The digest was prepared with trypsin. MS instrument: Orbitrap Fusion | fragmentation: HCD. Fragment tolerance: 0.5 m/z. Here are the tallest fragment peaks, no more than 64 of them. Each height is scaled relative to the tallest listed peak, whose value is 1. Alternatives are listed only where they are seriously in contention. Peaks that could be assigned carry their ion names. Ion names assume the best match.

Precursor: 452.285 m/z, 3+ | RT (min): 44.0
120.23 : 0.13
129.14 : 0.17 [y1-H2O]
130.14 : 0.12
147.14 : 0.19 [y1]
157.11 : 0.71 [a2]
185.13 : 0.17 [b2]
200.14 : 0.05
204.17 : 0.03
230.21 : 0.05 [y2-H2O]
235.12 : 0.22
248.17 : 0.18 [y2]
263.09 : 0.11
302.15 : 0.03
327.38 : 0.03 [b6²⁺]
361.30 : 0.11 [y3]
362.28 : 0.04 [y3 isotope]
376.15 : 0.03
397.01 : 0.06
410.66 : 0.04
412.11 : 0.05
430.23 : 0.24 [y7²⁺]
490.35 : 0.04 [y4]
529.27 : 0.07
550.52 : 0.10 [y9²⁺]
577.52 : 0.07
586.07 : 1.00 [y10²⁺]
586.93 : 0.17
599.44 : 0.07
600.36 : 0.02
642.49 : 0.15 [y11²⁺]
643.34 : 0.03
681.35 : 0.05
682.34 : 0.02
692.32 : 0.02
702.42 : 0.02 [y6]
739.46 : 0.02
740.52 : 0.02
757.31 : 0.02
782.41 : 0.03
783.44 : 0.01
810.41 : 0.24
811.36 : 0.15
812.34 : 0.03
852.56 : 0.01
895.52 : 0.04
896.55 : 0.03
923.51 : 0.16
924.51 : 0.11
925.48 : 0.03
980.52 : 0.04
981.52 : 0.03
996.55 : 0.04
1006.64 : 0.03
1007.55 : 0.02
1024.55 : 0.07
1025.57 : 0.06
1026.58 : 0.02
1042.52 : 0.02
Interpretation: AIAQLRVIELTK (secure, 99%)
Elemental formula: C61H111N17O17
Intensity explained: 55%
Bond coverage: 9 of 11
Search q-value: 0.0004
Residues the ladder does not order: Q4-L5, V7-I8